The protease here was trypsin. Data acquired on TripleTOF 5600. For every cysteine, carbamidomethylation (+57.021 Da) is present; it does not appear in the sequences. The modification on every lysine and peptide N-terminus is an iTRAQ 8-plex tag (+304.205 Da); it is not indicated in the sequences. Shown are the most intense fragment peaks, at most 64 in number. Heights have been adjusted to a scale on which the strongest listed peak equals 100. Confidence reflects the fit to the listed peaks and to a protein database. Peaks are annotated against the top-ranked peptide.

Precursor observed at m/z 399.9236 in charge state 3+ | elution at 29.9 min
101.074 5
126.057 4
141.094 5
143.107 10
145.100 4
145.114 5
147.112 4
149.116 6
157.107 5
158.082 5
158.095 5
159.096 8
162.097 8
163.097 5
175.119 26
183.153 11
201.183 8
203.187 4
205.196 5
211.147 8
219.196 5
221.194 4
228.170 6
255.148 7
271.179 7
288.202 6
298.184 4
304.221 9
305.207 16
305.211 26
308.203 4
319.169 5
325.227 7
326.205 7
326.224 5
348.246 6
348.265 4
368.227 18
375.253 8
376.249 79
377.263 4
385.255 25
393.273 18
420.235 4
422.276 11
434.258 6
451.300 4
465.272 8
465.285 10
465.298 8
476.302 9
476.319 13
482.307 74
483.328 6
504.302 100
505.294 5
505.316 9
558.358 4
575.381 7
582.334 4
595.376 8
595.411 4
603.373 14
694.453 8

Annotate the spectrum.
y1-H2O (157.11), y1-NH3 (158.10), y1 (175.12), y2-NH3 (271.18), y2 (288.20), whole tag (305.21), y3-NH3 (368.23), b1 (376.25), y3 (385.26), y4-NH3 (465.29), a2 (476.32), y4 (482.31), b2 (504.30), a3 (575.38), b3 (603.37), y6 (694.45)

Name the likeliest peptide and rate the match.
AQVLPPLR
Reliability: 0.99

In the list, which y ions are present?
y1, y2, y3, y4 and y6.

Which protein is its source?
Synembryn (RIC8A, A0ABI7W4X4), residues 381 to 388.

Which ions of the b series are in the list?
b1, b2 and b3.

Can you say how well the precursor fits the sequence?
Calculation gives m/z 399.9255, hence an error of -4.9 ppm.